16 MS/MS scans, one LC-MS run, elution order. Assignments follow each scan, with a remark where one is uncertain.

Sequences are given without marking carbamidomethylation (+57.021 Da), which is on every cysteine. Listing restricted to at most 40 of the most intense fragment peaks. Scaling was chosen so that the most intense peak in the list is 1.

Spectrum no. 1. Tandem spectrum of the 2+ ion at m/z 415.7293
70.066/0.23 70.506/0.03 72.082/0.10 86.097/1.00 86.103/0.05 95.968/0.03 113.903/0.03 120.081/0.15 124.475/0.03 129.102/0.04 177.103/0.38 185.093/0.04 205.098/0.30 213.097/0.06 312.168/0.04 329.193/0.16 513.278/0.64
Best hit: GFLPSPGR
Est. probability: 0.90
Not ruled out: -
Backbone bonds with an ion: 3 of 7; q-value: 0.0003
Assigned peaks:
70.066/0.23[immonium P] 70.506/0.03[n/a] 72.082/0.10[n/a] 86.097/1.00[immonium L/I] 86.103/0.05[n/a] 95.968/0.03[n/a] 113.903/0.03[n/a] 120.081/0.15[immonium F] 124.475/0.03[n/a] 129.102/0.04[n/a] 177.103/0.38[a2+] 185.093/0.04[internal-PS] 205.098/0.30[b2+] 213.097/0.06[n/a] 312.168/0.04[y3-NH3+] 329.193/0.16[y3+] 513.278/0.64[y5+]

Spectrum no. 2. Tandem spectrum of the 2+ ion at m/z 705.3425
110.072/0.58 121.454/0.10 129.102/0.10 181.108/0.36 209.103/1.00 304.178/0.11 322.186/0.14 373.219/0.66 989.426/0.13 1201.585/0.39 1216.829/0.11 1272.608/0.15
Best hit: HALVEGEWDPTR
Est. probability: 0.90
Not ruled out: -
Backbone bonds with an ion: 5 of 11; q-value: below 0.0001
Assigned peaks:
110.072/0.58[immonium H] 121.454/0.10[n/a] 129.102/0.10[n/a] 181.108/0.36[a2+] 209.103/1.00[b2+] 304.178/0.11[b3-H2O+] 322.186/0.14[b3+] 373.219/0.66[y3+] 989.426/0.13[y8+] 1201.585/0.39[y10+] 1216.829/0.11[n/a] 1272.608/0.15[y11+]

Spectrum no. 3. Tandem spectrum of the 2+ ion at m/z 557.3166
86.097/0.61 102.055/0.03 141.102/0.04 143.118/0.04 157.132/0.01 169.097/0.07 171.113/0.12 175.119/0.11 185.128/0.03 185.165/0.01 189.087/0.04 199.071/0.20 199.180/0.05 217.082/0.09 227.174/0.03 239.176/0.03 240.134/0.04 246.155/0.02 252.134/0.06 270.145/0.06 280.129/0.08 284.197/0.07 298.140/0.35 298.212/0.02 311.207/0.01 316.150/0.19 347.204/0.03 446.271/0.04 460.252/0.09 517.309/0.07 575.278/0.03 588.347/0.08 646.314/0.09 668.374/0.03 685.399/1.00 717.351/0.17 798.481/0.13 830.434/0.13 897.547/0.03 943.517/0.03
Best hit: ESVLPAAVTAR
Est. probability: 0.99
Not ruled out: -
Backbone bonds with an ion: 9 of 10; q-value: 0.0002
Assigned peaks:
86.097/0.61[immonium L/I] 102.055/0.03[a1+] 141.102/0.04[internal-PA-CO] 143.118/0.04[n/a] 157.132/0.01[n/a] 169.097/0.07[internal-PA] 171.113/0.12[n/a] 175.119/0.11[y1+] 185.128/0.03[n/a] 185.165/0.01[n/a] 189.087/0.04[a2+] 199.071/0.20[b2-H2O+] 199.180/0.05[n/a] 217.082/0.09[b2+] 227.174/0.03[n/a] 239.176/0.03[n/a] 240.134/0.04[internal-PAA] 246.155/0.02[y2+] 252.134/0.06[n/a] 270.145/0.06[n/a] 280.129/0.08[n/a] 284.197/0.07[n/a] 298.140/0.35[b3-H2O+] 298.212/0.02[n/a] 311.207/0.01[n/a] 316.150/0.19[b3+] 347.204/0.03[y3+] 446.271/0.04[y4+] 460.252/0.09[n/a] 517.309/0.07[y5+] 575.278/0.03[n/a] 588.347/0.08[y6+] 646.314/0.09[n/a] 668.374/0.03[n/a] 685.399/1.00[y7+] 717.351/0.17[n/a] 798.481/0.13[y8+] 830.434/0.13[n/a] 897.547/0.03[y9+] 943.517/0.03[n/a]
Further peaks fit a co-eluting peptide: VAILAADGVER, charge 2, m/z 557.32; its peaks: b2+ 171.113, b3+ 284.197, y4+ 460.252, y5+ 575.278, y6+ 646.314, y7+ 717.351, y8+ 830.434, y9+ 943.517

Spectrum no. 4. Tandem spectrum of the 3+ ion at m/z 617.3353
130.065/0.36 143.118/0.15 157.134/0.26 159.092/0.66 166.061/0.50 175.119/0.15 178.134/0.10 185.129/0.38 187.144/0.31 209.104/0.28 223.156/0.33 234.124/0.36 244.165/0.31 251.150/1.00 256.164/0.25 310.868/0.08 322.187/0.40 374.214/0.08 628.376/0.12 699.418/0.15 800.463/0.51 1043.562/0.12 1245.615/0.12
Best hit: LHAIAVDSGWTAVREPK
Est. probability: 0.99
Not ruled out: -
Backbone bonds with an ion: 8 of 16; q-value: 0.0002
Assigned peaks:
130.065/0.36[n/a] 143.118/0.15[n/a] 157.134/0.26[internal-AI-CO] 159.092/0.66[immonium W] 166.061/0.50[n/a] 175.119/0.15[n/a] 178.134/0.10[n/a] 185.129/0.38[internal-AI] 187.144/0.31[n/a] 209.104/0.28[internal-HA] 223.156/0.33[a2+] 234.124/0.36[n/a] 244.165/0.31[y2+] 251.150/1.00[b2+] 256.164/0.25[internal-AIA] 310.868/0.08[n/a] 322.187/0.40[b3+] 374.214/0.08[n/a] 628.376/0.12[y5+] 699.418/0.15[y6+] 800.463/0.51[y7+] 1043.562/0.12[y9+] 1245.615/0.12[y11+]

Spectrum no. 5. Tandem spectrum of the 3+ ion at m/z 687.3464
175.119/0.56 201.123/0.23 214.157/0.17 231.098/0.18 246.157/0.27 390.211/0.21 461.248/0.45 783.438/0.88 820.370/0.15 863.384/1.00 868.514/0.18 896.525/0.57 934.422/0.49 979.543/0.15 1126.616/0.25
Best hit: IERLEAAITEAGSEEAGSAR
Est. probability: 0.90
Not ruled out: -
Backbone bonds with an ion: 8 of 19; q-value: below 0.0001
Assigned peaks:
175.119/0.56[y1+] 201.123/0.23[n/a] 214.157/0.17[n/a] 231.098/0.18[internal-TE] 246.157/0.27[y2+] 390.211/0.21[y4+] 461.248/0.45[y5+] 783.438/0.88[b7+] 820.370/0.15[n/a] 863.384/1.00[y9+] 868.514/0.18[n/a] 896.525/0.57[b8+] 934.422/0.49[y10+] 979.543/0.15[n/a] 1126.616/0.25[b10+]

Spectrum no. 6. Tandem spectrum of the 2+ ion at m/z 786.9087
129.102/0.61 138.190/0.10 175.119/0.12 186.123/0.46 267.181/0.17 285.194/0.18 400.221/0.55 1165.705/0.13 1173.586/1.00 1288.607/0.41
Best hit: GKVDPGEMLAETAVR
Est. probability: 0.90
Not ruled out: -
Backbone bonds with an ion: 4 of 14; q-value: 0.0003
Assigned peaks:
129.102/0.61[n/a] 138.190/0.10[n/a] 175.119/0.12[y1+] 186.123/0.46[b2+] 267.181/0.17[b3-H2O+] 285.194/0.18[b3+] 400.221/0.55[b4+] 1165.705/0.13[n/a] 1173.586/1.00[y11+] 1288.607/0.41[y12+]

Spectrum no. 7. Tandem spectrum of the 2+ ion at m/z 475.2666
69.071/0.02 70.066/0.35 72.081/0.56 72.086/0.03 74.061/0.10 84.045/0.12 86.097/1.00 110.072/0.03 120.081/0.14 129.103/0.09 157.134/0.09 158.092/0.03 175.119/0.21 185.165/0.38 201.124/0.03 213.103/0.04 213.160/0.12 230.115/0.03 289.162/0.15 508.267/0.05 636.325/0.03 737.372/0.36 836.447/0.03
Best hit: IVTQWFR
Est. probability: 0.99
Not ruled out: -
Backbone bonds with an ion: 5 of 6; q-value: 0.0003
Assigned peaks:
69.071/0.02[n/a] 70.066/0.35[n/a] 72.081/0.56[immonium V] 72.086/0.03[n/a] 74.061/0.10[immonium T] 84.045/0.12[immonium Q-NH3] 86.097/1.00[immonium L/I] 110.072/0.03[n/a] 120.081/0.14[immonium F] 129.103/0.09[n/a] 157.134/0.09[n/a] 158.092/0.03[y1-NH3+] 175.119/0.21[y1+] 185.165/0.38[a2+] 201.124/0.03[internal-VT] 213.103/0.04[n/a] 213.160/0.12[b2+] 230.115/0.03[internal-TQ] 289.162/0.15[n/a] 508.267/0.05[y3+] 636.325/0.03[y4+] 737.372/0.36[y5+] 836.447/0.03[y6+]

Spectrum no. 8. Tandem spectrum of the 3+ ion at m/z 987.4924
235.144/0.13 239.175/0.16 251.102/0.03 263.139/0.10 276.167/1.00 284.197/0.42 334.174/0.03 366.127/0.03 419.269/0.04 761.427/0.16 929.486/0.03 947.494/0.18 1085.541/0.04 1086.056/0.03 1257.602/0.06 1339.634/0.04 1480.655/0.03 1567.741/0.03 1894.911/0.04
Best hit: LAVYSDAAGVDLIEHGTVSDADTIRDTR
Est. probability: 0.60
Not ruled out: -
Assigned peaks:
235.144/0.13[internal-VY-CO] 239.175/0.16[n/a] 251.102/0.03[internal-YS] 263.139/0.10[internal-VY] 276.167/1.00[y2+] 284.197/0.42[b3+] 334.174/0.03[internal-AVY] 366.127/0.03[internal-YSD] 419.269/0.04[n/a] 761.427/0.16[y6+] 929.486/0.03[n/a] 947.494/0.18[n/a] 1085.541/0.04[y20++] 1086.056/0.03[n/a] 1257.602/0.06[y24++] 1339.634/0.04[n/a] 1480.655/0.03[n/a] 1567.741/0.03[n/a] 1894.911/0.04[n/a]

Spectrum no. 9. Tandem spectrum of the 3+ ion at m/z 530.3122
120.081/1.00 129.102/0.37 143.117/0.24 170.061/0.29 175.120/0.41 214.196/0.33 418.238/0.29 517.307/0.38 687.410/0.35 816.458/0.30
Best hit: ARTFALLEGLVATAR
Est. probability: 0.90
Not ruled out: -
Backbone bonds with an ion: 5 of 14; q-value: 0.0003
Assigned peaks:
120.081/1.00[immonium F] 129.102/0.37[n/a] 143.117/0.24[n/a] 170.061/0.29[n/a] 175.120/0.41[y1+] 214.196/0.33[n/a] 418.238/0.29[y4+] 517.307/0.38[y5+] 687.410/0.35[y7+] 816.458/0.30[y8+]

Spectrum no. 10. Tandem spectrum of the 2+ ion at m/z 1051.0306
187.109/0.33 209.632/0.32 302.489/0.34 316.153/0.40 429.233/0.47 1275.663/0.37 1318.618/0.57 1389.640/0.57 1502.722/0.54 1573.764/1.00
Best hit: SVELVALADDTAAEYGIAHR
Est. probability: 0.90
Not ruled out: -
Backbone bonds with an ion: 7 of 19; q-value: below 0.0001
Assigned peaks:
187.109/0.33[b2+] 209.632/0.32[n/a] 302.489/0.34[n/a] 316.153/0.40[b3+] 429.233/0.47[b4+] 1275.663/0.37[n/a] 1318.618/0.57[y12+] 1389.640/0.57[y13+] 1502.722/0.54[y14+] 1573.764/1.00[y15+]

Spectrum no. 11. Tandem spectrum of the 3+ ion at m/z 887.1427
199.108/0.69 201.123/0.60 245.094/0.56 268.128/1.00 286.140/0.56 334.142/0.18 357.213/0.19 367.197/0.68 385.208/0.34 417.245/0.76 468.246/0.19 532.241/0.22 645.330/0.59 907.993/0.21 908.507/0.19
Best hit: TVPTSVM[+15.9949]LPASVLAGFTVRPSDLER
Est. probability: 0.60
Not ruled out: -
Assigned peaks:
199.108/0.69[n/a] 201.123/0.60[b2+] 245.094/0.56[n/a] 268.128/1.00[internal-PTS-H2O] 286.140/0.56[internal-PTS] 334.142/0.18[internal-SVM[+15.9949]] 357.213/0.19[n/a] 367.197/0.68[n/a] 385.208/0.34[internal-VPTS] 417.245/0.76[y3+] 468.246/0.19[b5-H2O+] 532.241/0.22[internal-PTSVM[+15.9949]] 645.330/0.59[internal-PTSVM[+15.9949]L] 907.993/0.21[y17++] 908.507/0.19[n/a]

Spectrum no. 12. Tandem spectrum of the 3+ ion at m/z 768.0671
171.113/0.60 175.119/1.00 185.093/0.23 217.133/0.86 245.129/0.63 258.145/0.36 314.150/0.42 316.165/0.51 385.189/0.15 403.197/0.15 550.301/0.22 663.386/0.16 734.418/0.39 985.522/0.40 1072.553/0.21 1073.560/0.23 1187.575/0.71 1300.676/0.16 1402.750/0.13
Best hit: IGSPFASLGATLDSGGHALFLDR
Est. probability: 0.90
Not ruled out: -
Backbone bonds with an ion: 10 of 22; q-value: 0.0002
Assigned peaks:
171.113/0.60[b2+] 175.119/1.00[y1+] 185.093/0.23[internal-SP] 217.133/0.86[internal-PF-CO] 245.129/0.63[internal-PF] 258.145/0.36[b3+] 314.150/0.42[n/a] 316.165/0.51[internal-PFA] 385.189/0.15[n/a] 403.197/0.15[internal-SPFA] 550.301/0.22[y4+] 663.386/0.16[y5+] 734.418/0.39[y6+] 985.522/0.40[y9+] 1072.553/0.21[y10+] 1073.560/0.23[y10+ M+1] 1187.575/0.71[y11+] 1300.676/0.16[y12+] 1402.750/0.13[n/a]

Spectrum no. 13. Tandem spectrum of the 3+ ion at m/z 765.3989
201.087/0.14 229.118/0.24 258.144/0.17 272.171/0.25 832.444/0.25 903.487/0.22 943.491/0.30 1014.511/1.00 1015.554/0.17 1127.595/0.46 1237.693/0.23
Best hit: AADLRDTSLAIYTAAATIAEEK
Est. probability: 0.60
Not ruled out: -
Assigned peaks:
201.087/0.14[internal-AE] 229.118/0.24[internal-DL] 258.144/0.17[y2-H2O+] 272.171/0.25[n/a] 832.444/0.25[y8+] 903.487/0.22[y9+] 943.491/0.30[b9+] 1014.511/1.00[b10+] 1015.554/0.17[n/a] 1127.595/0.46[b11+] 1237.693/0.23[n/a]

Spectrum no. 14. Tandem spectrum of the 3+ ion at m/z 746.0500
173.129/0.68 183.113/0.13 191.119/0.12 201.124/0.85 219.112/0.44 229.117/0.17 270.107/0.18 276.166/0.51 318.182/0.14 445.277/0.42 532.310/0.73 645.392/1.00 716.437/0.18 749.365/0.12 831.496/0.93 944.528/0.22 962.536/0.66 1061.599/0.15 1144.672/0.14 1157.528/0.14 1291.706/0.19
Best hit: EVGDTTTLADTAVMSVISAQVK
Est. probability: 0.90
Not ruled out: -
Backbone bonds with an ion: 7 of 21; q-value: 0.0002
Assigned peaks:
173.129/0.68[n/a] 183.113/0.13[n/a] 191.119/0.12[n/a] 201.124/0.85[a2+] 219.112/0.44[n/a] 229.117/0.17[b2+] 270.107/0.18[n/a] 276.166/0.51[n/a] 318.182/0.14[n/a] 445.277/0.42[y4+] 532.310/0.73[y5+] 645.392/1.00[y6+] 716.437/0.18[n/a] 749.365/0.12[n/a] 831.496/0.93[y8+] 944.528/0.22[y9-H2O+] 962.536/0.66[y9+] 1061.599/0.15[y10+] 1144.672/0.14[n/a] 1157.528/0.14[b12-H2O+] 1291.706/0.19[n/a]

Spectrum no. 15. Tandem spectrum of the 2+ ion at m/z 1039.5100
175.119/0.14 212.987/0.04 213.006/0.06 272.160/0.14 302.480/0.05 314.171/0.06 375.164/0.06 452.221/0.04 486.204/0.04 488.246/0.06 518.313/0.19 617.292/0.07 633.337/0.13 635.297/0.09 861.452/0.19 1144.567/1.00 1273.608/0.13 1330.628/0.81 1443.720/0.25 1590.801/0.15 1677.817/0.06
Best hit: SAIESFLGEPADLDDLMVR
Est. probability: 0.99
Not ruled out: -
Backbone bonds with an ion: 10 of 18; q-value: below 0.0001
Assigned peaks:
175.119/0.14[y1+] 212.987/0.04[n/a] 213.006/0.06[n/a] 272.160/0.14[b3+] 302.480/0.05[n/a] 314.171/0.06[internal-AIE] 375.164/0.06[n/a] 452.221/0.04[n/a] 486.204/0.04[n/a] 488.246/0.06[n/a] 518.313/0.19[y4+] 617.292/0.07[b6-H2O+] 633.337/0.13[y5+] 635.297/0.09[b6+] 861.452/0.19[y7+] 1144.567/1.00[y10+] 1273.608/0.13[y11+] 1330.628/0.81[n/a] 1443.720/0.25[y13+] 1590.801/0.15[y14+] 1677.817/0.06[y15+]

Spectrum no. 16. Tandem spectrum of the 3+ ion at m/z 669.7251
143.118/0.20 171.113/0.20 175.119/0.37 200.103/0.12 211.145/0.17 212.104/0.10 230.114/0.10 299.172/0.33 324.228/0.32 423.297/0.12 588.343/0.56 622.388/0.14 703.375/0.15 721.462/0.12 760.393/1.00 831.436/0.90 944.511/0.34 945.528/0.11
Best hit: VAQPLIVAASLIAGDALTQR
Est. probability: 0.99
Not ruled out: -
Backbone bonds with an ion: 10 of 19; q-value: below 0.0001
Assigned peaks:
143.118/0.20[a2+] 171.113/0.20[b2+] 175.119/0.37[y1+] 200.103/0.12[internal-AQ] 211.145/0.17[internal-PL] 212.104/0.10[internal-TQ-H2O] 230.114/0.10[internal-TQ] 299.172/0.33[b3+] 324.228/0.32[internal-PLI] 423.297/0.12[internal-PLIV] 588.343/0.56[y5+] 622.388/0.14[b6+] 703.375/0.15[y6+] 721.462/0.12[b7+] 760.393/1.00[y7+] 831.436/0.90[y8+] 944.511/0.34[y9+] 945.528/0.11[y19-H2O++]

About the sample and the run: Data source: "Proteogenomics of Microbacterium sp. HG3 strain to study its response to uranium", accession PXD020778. Organism(s): Microbacterium sp. Experimental condition: strain: HG3. Proteins were cut into peptides with trypsin. Tandem mass spectra were obtained on Q Exactive HF.